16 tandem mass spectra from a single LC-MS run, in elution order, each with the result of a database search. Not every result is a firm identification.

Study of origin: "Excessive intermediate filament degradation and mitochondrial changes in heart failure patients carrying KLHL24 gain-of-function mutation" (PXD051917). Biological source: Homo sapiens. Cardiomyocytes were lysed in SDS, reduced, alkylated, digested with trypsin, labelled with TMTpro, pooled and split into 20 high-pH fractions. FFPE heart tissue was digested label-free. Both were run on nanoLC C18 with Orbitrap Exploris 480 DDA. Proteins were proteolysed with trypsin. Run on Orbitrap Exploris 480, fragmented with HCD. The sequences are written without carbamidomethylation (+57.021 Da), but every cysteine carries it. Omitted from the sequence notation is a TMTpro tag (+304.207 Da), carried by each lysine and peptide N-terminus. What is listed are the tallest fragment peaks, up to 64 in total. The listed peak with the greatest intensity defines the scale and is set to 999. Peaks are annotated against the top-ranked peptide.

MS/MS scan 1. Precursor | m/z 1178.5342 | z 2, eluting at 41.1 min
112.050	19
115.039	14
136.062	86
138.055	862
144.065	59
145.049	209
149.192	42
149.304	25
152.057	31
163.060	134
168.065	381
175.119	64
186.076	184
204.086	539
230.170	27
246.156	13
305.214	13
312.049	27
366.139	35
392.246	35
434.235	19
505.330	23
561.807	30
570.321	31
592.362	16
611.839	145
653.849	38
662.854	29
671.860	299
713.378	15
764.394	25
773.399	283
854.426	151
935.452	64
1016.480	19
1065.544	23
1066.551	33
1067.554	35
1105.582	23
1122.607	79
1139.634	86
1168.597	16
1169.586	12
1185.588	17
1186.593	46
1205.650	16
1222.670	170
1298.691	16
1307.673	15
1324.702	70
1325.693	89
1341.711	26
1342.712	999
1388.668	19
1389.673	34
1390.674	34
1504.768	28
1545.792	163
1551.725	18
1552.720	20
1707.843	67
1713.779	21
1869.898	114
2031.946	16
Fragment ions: y1 +R = 175.119; y2 +A = 246.156; y4 +ST = 434.235; b1 +S = 392.246; b2 +L = 505.330; b3 +S = 592.362; oxonium HexNAc fragment = 138.055; oxonium HexNAc fragment = 144.065; oxonium HexNAc-2H2O = 168.065; oxonium HexNAc-H2O = 186.076; oxonium HexNAc = 204.086; oxonium HexHexNAc = 366.139; Y0++ = 570.321; Y1++ = 671.860; Y2++ = 773.399; Y3++ = 854.426; Y4++ = 935.452; Y5++ = 1016.480; Y0 = 1139.634; Y1 = 1342.712; Y2 = 1545.792; Y3 = 1707.843; Y4 = 1869.898; Y5 = 2031.946; whole tag = 305.214
Candidate: SLSN(HexNAc2Hex5)STAR
P(correct): 0.90
Cleavages seen: 6 of 7
Taxon: Homo sapiens
Observed mass: 2355.054 Da
Order not shown by the fragments: S5-T6

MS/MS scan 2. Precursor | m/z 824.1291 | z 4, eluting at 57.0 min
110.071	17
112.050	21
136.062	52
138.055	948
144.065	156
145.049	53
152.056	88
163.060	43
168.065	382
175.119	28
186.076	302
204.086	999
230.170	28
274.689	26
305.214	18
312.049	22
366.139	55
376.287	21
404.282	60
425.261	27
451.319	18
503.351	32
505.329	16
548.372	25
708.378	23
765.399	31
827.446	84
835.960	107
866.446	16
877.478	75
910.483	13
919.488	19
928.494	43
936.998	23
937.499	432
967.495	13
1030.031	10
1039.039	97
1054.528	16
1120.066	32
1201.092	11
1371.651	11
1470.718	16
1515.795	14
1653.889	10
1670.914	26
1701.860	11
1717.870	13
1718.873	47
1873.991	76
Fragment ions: y1 +R = 175.119; y3 +HL = 425.261; y6 +PGE = 708.378; y7 +G = 765.399; y8 +T = 866.446; y9 +T = 967.495; y10 +S = 1054.528; b1 +V = 404.282; b2 +V = 503.351; a1 = 376.287; oxonium HexNAc fragment = 138.055; oxonium HexNAc fragment = 144.065; oxonium HexNAc-2H2O = 168.065; oxonium HexNAc-H2O = 186.076; oxonium HexNAc = 204.086; oxonium HexHexNAc = 366.139; Y0++ = 835.960; Y1++ = 937.499; Y2++ = 1039.039; Y3++ = 1120.066; Y4++ = 1201.092; Y0 = 1670.914; Y1 = 1873.991; immonium H = 110.071; whole tag = 305.214
Candidate: VVN(HexNAc4Hex5)STTGPGEHLR
P(correct): 0.90
Cleavages seen: 9 of 12
Taxon: Homo sapiens
Observed mass: 3292.487 Da
Order not shown by the fragments: P8-E10, H11-L12

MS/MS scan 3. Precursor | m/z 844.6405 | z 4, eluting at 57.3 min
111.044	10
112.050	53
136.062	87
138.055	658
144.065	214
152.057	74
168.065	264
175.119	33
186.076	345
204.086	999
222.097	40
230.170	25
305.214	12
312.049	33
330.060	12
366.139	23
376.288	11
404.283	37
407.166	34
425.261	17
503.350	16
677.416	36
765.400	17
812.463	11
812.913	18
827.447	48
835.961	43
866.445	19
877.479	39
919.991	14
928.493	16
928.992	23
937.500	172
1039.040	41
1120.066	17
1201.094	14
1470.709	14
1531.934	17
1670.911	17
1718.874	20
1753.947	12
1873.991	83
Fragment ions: y1 +R = 175.119; y3 +HL = 425.261; y7 = 765.400; y8 +T = 866.445; b1 +V = 404.283; b2 +V = 503.350; a1 = 376.288; oxonium HexNAc fragment = 138.055; oxonium HexNAc fragment = 144.065; oxonium HexNAc-2H2O = 168.065; oxonium HexNAc-H2O = 186.076; oxonium HexNAc = 204.086; oxonium HexHexNAc = 366.139; Y0++ = 835.961; Y1++ = 937.500; Y2++ = 1039.040; Y3++ = 1120.066; Y4++ = 1201.094; Y0 = 1670.911; Y1 = 1873.991; whole tag = 305.214
Candidate: VVN(HexNAc6Hex3)STTGPGEHLR
P(correct): 0.90
Cleavages seen: 6 of 12
Taxon: Homo sapiens
Observed mass: 3374.533 Da
Order not shown by the fragments: N3-T5, G7-E10, H11-L12

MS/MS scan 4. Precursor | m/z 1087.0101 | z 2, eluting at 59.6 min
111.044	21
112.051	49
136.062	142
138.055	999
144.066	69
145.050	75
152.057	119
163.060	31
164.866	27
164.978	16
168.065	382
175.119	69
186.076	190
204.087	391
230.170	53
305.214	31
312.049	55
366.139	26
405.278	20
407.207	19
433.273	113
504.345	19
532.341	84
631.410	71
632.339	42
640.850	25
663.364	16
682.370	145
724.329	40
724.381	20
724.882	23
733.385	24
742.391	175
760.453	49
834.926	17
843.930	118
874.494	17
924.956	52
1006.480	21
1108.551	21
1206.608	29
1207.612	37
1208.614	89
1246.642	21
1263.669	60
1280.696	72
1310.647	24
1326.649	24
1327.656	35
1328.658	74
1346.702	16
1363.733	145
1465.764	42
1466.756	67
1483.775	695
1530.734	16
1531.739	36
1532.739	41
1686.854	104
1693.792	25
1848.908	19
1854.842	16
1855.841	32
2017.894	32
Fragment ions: y1 +R = 175.119; y3 +MT = 407.207; b1 +Q = 433.273; b2 +V = 532.341; b3 +V = 631.410; b4 +E = 760.453; b5 +N = 874.494; a1 = 405.278; a2 = 504.345; oxonium HexNAc fragment = 138.055; oxonium HexNAc fragment = 144.066; oxonium HexNAc-2H2O = 168.065; oxonium HexNAc-H2O = 186.076; oxonium HexNAc = 204.087; oxonium HexHexNAc = 366.139; Y0++ = 640.850; Y1++ = 742.391; Y2++ = 843.930; Y3++ = 924.956; Y0 = 1280.696; Y1 = 1483.775; Y2 = 1686.854; Y3 = 1848.908; whole tag = 305.214
Candidate: QVVEN(HexNAc2Hex3)MTR
P(correct): 0.90
Cleavages seen: 6 of 7
Taxon: Homo sapiens
Observed mass: 2172.006 Da
Order not shown by the fragments: M6-T7

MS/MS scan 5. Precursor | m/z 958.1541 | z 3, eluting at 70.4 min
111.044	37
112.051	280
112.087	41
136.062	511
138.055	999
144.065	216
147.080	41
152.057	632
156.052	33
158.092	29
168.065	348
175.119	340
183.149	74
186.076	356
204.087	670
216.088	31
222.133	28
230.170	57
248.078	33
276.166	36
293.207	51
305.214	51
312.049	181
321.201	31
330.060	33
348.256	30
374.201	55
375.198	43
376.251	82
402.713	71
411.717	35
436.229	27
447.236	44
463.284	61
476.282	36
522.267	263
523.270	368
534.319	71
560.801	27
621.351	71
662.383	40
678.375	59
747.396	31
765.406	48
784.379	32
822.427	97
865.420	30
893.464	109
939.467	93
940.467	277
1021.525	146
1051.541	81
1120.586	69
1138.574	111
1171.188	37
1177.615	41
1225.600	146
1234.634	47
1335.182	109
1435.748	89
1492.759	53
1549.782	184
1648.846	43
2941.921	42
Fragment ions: y1 +R = 175.119; y2 +T = 276.166; y4 +TV = 476.282; y6 +SV = 662.383; y11 = 1051.541; y12 +S = 1138.574; y13 +S = 1225.600; y15 +PI = 1435.748; y16 +G = 1492.759; y17 +G = 1549.782; y18 +V = 1648.846; b1 +A = 376.251; b2 +S = 463.284; b3 +A = 534.319; b4 +S = 621.351; b5 +G = 678.375; b6 +S = 765.406; b7 +G = 822.427; b8 +A = 893.464; b9 +Q = 1021.525; b10 +V = 1120.586; b11 +G = 1177.615; b12 +G = 1234.634; y1-NH3 = 158.092; b6-H2O = 747.396; a1 = 348.256; oxonium HexNAc fragment = 138.055; oxonium HexNAc fragment = 144.065; oxonium HexNAc-2H2O = 168.065; oxonium HexNAc-H2O = 186.076; oxonium HexNAc = 204.087; Y0++ = 1335.182; immonium R-NH3 = 112.087; whole tag = 305.214
Candidate: ASASGSGAQVGGPISSGSSASSVTVTR, carrying O-linked sugar of composition HexNAc1 (+203.079 Da) at an undetermined site
P(correct): 0.90
Observed mass: 2871.440 Da

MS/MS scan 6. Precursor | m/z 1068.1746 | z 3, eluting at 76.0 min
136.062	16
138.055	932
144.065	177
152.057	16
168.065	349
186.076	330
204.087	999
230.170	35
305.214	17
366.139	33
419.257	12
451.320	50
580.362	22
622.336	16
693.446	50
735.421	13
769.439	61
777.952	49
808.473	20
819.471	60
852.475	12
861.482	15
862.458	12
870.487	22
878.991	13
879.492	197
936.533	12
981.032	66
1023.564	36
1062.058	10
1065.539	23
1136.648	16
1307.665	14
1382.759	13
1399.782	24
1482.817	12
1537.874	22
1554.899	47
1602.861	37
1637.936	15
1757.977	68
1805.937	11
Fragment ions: y1 +K = 451.320; y2 +E = 580.362; y3 +L = 693.446; y4 +D = 808.473; y5 +Q = 936.533; y6 +S = 1023.564; y7 +I = 1136.648; b1 +N = 419.257; b5 = 862.458; oxonium HexNAc fragment = 138.055; oxonium HexNAc fragment = 144.065; oxonium HexNAc-2H2O = 168.065; oxonium HexNAc-H2O = 186.076; oxonium HexNAc = 204.087; oxonium HexHexNAc = 366.139; Y0++ = 777.952; Y1++ = 879.492; Y2++ = 981.032; Y3++ = 1062.058; Y0 = 1554.899; Y1 = 1757.977; whole tag = 305.214
Candidate: NISQDLEK, glycosylated (about 1648 Da of glycan, composition uncertain)
P(correct): 0.90
Observed mass: 3201.502 Da

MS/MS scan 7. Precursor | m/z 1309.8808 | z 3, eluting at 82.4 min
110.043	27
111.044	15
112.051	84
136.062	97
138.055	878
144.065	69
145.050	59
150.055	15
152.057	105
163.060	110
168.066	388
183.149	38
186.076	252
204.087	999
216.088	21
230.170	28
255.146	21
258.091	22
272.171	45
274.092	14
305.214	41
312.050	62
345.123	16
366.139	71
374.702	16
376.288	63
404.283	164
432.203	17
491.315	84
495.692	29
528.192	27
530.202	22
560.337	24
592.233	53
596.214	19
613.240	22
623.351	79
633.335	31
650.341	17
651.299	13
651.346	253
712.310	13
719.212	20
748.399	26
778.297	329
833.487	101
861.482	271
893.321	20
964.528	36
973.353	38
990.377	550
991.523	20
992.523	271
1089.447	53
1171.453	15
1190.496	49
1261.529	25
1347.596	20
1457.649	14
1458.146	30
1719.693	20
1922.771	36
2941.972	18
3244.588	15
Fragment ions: none
Candidate: no confident match
Observed mass: 3926.621 Da

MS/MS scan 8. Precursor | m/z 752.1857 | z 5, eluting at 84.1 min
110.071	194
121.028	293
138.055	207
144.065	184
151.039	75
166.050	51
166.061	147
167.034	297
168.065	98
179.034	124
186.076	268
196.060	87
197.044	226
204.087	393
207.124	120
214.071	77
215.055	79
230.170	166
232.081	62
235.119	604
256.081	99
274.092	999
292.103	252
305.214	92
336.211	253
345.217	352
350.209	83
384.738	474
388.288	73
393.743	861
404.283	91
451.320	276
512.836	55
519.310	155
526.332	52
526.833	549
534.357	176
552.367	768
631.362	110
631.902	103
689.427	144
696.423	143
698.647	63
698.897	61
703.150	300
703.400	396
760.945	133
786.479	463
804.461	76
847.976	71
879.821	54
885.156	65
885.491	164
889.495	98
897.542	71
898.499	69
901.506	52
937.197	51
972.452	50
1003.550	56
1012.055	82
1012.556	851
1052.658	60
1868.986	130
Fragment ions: y1 +K = 451.320; y2 +T = 552.367; y3 +H = 689.427; y3++ = 345.217; y4 +P = 786.479; y4++ = 393.743; y5 +D = 901.506; b1 +V = 404.283; b2 +D = 519.310; b4 +TK = 1052.658; b4++ = 526.833; b6++ +PL = 631.902; b7++ +E = 696.423; b8++ +E = 760.945; b9++ +S = 804.461; b10++ +S = 847.976; b11++ +T = 898.499; b13++ +LD = 1012.556; y2-H2O = 534.357; y3-H2O++ = 336.211; y4-H2O++ = 384.738; b11-H2O++ = 889.495; b13-H2O++ = 1003.550; oxonium HexNAc fragment = 138.055; oxonium HexNAc fragment = 144.065; oxonium HexNAc-2H2O = 168.065; oxonium HexNAc-H2O = 186.076; oxonium HexNAc = 204.087; oxonium NeuAc-H2O = 274.092; oxonium NeuAc = 292.103; Y0++++ = 703.150; Y0+++ = 937.197; int(PH-CO) = 207.124; int(PH) = 235.119; immonium H = 110.071; whole tag = 305.214; Y0++++ iso1 = 703.400
Candidate: VDTKPLEESSTLDPHTK plus O-linked sugar of composition HexNAc1Hex1NeuAc2 (+947.323 Da), site not determined
P(correct): 0.90
Observed mass: 3755.892 Da

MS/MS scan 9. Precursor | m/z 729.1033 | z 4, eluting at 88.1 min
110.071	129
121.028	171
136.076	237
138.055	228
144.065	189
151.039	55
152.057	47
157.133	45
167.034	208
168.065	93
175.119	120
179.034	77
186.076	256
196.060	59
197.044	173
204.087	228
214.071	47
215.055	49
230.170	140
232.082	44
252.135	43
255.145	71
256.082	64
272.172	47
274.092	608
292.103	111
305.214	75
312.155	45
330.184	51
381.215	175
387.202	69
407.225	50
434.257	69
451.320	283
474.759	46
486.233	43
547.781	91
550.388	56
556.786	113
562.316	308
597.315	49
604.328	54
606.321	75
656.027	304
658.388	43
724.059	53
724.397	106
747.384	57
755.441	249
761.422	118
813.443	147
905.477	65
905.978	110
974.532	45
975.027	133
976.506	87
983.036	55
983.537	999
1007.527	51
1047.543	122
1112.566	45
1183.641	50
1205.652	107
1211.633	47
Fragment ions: y1 +R = 175.119; y2 +P = 272.172; y6 = 658.388; y7 +P = 755.441; y11 = 1205.652; b5 = 761.422; b5++ = 381.215; b8 +TYS = 1112.566; b8++ = 556.786; b9 +V = 1211.633; b9++ = 606.321; y2-NH3 = 255.145; b7-H2O = 1007.527; b8-H2O++ = 547.781; b9-H2O++ = 597.315; a9 = 1183.641; oxonium HexNAc fragment = 138.055; oxonium HexNAc fragment = 144.065; oxonium HexNAc-2H2O = 168.065; oxonium HexNAc-H2O = 186.076; oxonium HexNAc = 204.087; oxonium NeuAc-H2O = 274.092; oxonium NeuAc = 292.103; Y0+++ = 656.027; Y0++ = 983.537; immonium Y = 136.076; whole tag = 305.214
Candidate: RGGADTYSVPSVLSPR and O-linked sugar of composition HexNAc1Hex1NeuAc2 (+947.323 Da), position not fixed by the fragments
P(correct): 0.90
Observed mass: 2912.384 Da

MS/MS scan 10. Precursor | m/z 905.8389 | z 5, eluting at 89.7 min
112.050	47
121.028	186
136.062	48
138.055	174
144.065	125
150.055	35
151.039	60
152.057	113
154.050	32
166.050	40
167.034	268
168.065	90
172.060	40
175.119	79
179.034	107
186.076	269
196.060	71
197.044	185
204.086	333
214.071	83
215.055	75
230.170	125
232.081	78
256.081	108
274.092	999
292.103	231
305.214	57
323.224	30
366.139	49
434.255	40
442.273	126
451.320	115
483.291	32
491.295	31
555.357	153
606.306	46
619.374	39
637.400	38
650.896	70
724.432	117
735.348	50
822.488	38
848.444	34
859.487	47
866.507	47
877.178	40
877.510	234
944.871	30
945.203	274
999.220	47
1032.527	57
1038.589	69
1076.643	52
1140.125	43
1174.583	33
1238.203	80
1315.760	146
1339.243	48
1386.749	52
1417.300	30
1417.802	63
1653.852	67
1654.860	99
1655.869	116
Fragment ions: none
Candidate: unidentified
Observed mass: 4524.158 Da

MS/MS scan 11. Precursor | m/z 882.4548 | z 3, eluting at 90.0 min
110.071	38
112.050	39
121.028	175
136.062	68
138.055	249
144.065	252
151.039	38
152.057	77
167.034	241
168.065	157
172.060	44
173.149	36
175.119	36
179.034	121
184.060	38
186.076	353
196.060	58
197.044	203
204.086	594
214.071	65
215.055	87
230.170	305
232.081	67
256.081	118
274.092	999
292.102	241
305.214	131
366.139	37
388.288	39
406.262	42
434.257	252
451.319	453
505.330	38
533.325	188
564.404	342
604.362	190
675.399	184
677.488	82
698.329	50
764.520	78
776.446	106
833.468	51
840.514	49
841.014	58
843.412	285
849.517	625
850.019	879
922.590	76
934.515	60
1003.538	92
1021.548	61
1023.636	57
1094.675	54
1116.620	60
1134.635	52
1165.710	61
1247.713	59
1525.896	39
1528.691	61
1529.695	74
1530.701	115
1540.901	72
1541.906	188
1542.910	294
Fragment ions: y1 +K = 451.319; y2 +L = 564.404; y3 +I = 677.488; y4 +S = 764.520; y6 +GT = 922.590; y7 +T = 1023.636; y8 +A = 1094.675; y9 +A = 1165.710; b1 +E = 434.257; b2 +V = 533.325; b3 +A = 604.362; b4 +A = 675.399; b5 +T = 776.446; b6 +G = 833.468; b7 +T = 934.515; b8 +S = 1021.548; b9 +I = 1134.635; b10 +L = 1247.713; b8-H2O = 1003.538; b9-H2O = 1116.620; a1 = 406.262; a2 = 505.330; oxonium HexNAc fragment = 138.055; oxonium HexNAc fragment = 144.065; oxonium HexNAc-2H2O = 168.065; oxonium HexNAc-H2O = 186.076; oxonium HexNAc = 204.086; oxonium NeuAc-H2O = 274.092; oxonium NeuAc = 292.102; oxonium HexHexNAc = 366.139; Y0++ = 849.517; whole tag = 305.214; Y0++ iso1 = 850.019
Candidate: EVAATGTSILK + O-linked sugar of composition HexNAc1Hex1NeuAc2 (+947.323 Da) (site open)
P(correct): 0.90
Observed mass: 2644.343 Da

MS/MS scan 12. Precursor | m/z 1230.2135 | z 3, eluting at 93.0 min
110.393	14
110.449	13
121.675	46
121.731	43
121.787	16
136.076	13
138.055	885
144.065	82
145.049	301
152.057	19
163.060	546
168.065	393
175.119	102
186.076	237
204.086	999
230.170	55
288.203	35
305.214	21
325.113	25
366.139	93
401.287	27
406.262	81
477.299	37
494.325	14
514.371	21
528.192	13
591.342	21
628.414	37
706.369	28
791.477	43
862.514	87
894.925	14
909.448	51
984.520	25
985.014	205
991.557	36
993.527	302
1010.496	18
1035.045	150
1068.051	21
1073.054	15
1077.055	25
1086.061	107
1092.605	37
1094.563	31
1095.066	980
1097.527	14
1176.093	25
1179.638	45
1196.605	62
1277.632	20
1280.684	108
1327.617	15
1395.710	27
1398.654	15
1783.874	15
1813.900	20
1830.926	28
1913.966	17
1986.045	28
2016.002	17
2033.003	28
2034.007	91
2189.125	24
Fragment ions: y1 +R = 175.119; y2 +L = 288.203; y3 +L = 401.287; y4 +L = 514.371; y5 +N = 628.414; y6 +Y = 791.477; y7 +A = 862.514; y8 +E = 991.557; y9 +T = 1092.605; y10 +S = 1179.638; y11 +T = 1280.684; y12 +D = 1395.710; b1 +T = 406.262; b2 +A = 477.299; b3 +N = 591.342; b4 +D = 706.369; oxonium HexNAc fragment = 138.055; oxonium HexNAc fragment = 144.065; oxonium HexNAc-2H2O = 168.065; oxonium HexNAc-H2O = 186.076; oxonium HexNAc = 204.086; oxonium HexHexNAc = 366.139; oxonium Hex2HexNAc = 528.192; Y0++ = 993.527; Y1++ = 1095.066; Y2++ = 1196.605; Y3++ = 1277.632; Y0 = 1986.045; Y1 = 2189.125; immonium Y = 136.076; whole tag = 305.214
Candidate: TAN(HexNAc2Hex8)DTSTEAYNLLLR
P(correct): 0.90
Cleavages seen: 14 of 14
Taxon: Homo sapiens
Observed mass: 3687.619 Da
Order not shown by the fragments: none

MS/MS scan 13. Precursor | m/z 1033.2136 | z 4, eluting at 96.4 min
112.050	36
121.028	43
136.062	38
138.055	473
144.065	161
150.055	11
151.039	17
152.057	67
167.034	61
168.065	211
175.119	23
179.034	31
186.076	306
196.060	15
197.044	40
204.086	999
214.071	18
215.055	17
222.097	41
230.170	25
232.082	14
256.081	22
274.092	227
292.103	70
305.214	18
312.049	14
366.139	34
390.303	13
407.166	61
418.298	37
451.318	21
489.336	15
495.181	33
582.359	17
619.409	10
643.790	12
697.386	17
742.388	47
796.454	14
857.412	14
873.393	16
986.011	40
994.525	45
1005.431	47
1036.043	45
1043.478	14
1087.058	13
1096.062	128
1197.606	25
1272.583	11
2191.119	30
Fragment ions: y1 +R = 175.119; y5 = 742.388; y6 +D = 857.412; y8 +GE = 1043.478; y10 +TQ = 1272.583; b1 +L = 418.298; b2 +A = 489.336; a1 = 390.303; oxonium HexNAc fragment = 138.055; oxonium HexNAc fragment = 144.065; oxonium HexNAc-2H2O = 168.065; oxonium HexNAc-H2O = 186.076; oxonium HexNAc = 204.086; oxonium NeuAc-H2O = 274.092; oxonium NeuAc = 292.103; oxonium HexHexNAc = 366.139; Y0++ = 994.525; Y1++ = 1096.062; Y2++ = 1197.606; Y1 = 2191.119; whole tag = 305.214
Candidate: LANLTQGEDQYYLR, glycosylated (about 2142 Da of glycan, composition uncertain)
P(correct): 0.90
Observed mass: 4128.825 Da

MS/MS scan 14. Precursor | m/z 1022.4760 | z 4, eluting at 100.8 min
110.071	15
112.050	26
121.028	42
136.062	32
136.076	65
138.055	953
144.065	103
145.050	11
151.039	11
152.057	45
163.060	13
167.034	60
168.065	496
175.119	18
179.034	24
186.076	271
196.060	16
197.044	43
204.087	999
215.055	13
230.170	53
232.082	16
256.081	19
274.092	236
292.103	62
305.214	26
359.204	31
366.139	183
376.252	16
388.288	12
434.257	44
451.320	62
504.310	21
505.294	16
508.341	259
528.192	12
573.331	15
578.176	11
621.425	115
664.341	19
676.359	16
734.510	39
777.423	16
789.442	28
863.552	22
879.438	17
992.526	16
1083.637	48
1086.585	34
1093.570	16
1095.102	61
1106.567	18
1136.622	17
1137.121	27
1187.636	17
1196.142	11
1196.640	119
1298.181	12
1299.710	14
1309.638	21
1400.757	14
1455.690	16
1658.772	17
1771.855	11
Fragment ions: y1 +K = 451.320; y2 +G = 508.341; y3 +L = 621.425; y4 +I = 734.510; y5 +E = 863.552; y7 +GY = 1083.637; y9 +TD = 1299.710; y10 +T = 1400.757; b1 +E = 434.257; b2 +A = 505.294; b4 +GN = 676.359; b5 +I = 789.442; b8 +TTD = 1106.567; b11 +GYE = 1455.690; oxonium HexNAc fragment = 138.055; oxonium HexNAc fragment = 144.065; oxonium HexNAc-2H2O = 168.065; oxonium HexNAc-H2O = 186.076; oxonium HexNAc = 204.087; oxonium NeuAc-H2O = 274.092; oxonium NeuAc = 292.103; oxonium HexHexNAc = 366.139; oxonium Hex2HexNAc = 528.192; Y0++ = 1095.102; Y1++ = 1196.640; Y2++ = 1298.181; immonium Y = 136.076; whole tag = 305.214
Candidate: EAGNITTDGYEILGK with an N-glycan of about 1898 Da, composition not settled
P(correct): 0.90
Observed mass: 4085.875 Da

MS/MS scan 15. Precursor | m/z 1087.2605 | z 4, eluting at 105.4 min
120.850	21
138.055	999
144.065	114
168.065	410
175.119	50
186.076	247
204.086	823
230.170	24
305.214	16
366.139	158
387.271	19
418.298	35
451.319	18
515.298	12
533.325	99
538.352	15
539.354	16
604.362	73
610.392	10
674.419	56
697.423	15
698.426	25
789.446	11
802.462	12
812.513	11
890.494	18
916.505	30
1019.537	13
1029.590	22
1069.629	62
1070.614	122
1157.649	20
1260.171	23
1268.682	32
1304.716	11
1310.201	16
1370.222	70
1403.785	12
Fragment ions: y1 +R = 175.119; y3 +LV = 387.271; y6 +STV = 674.419; y7 +D = 789.446; y8 +T = 890.494; y9 +E = 1019.537; b1 +L = 418.298; b2 +D = 533.325; b3 +A = 604.362; b5 +PT = 802.462; b6 +N = 916.505; b7 +L = 1029.590; b8 +Q = 1157.649; b9 +F = 1304.716; b10 +V = 1403.785; oxonium HexNAc fragment = 138.055; oxonium HexNAc fragment = 144.065; oxonium HexNAc-2H2O = 168.065; oxonium HexNAc-H2O = 186.076; oxonium HexNAc = 204.086; oxonium HexHexNAc = 366.139; Y0++ = 1268.682; Y1++ = 1370.222; whole tag = 305.214
Candidate: LDAPTNLQFVNETDSTVLVR carrying about 1810 Da of N-glycan of unsettled composition
P(correct): 0.90
Observed mass: 4345.013 Da

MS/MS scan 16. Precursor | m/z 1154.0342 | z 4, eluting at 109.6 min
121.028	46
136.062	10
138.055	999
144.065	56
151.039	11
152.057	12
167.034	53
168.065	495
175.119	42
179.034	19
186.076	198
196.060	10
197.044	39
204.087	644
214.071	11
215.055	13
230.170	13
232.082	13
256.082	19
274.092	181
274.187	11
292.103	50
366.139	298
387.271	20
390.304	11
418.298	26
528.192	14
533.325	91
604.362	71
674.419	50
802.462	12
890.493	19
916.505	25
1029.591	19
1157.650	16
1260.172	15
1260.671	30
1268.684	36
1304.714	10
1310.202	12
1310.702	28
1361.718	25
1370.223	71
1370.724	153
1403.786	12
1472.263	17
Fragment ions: y1 +R = 175.119; y2 +V = 274.187; y3 +L = 387.271; y6 +STV = 674.419; y8 +TD = 890.493; b1 +L = 418.298; b2 +D = 533.325; b3 +A = 604.362; b5 +PT = 802.462; b6 +N = 916.505; b7 +L = 1029.591; b8 +Q = 1157.650; b9 +F = 1304.714; b10 +V = 1403.786; a1 = 390.304; oxonium HexNAc fragment = 138.055; oxonium HexNAc fragment = 144.065; oxonium HexNAc-2H2O = 168.065; oxonium HexNAc-H2O = 186.076; oxonium HexNAc = 204.087; oxonium NeuAc-H2O = 274.092; oxonium NeuAc = 292.103; oxonium HexHexNAc = 366.139; oxonium Hex2HexNAc = 528.192; Y0++ = 1268.684; Y1++ = 1370.223; Y1++ iso1 = 1370.724
Candidate: LDAPTNLQFVN(HexNAc4Hex6NeuAc1)ETDSTVLVR picked at isotope +1
P(correct): 0.90
Cleavages seen: 14 of 19
Taxon: Homo sapiens
Observed mass: 4612.108 Da (M+1 peak)
Order not shown by the fragments: P4-T5, N11-E12, T13-D14, S15-V17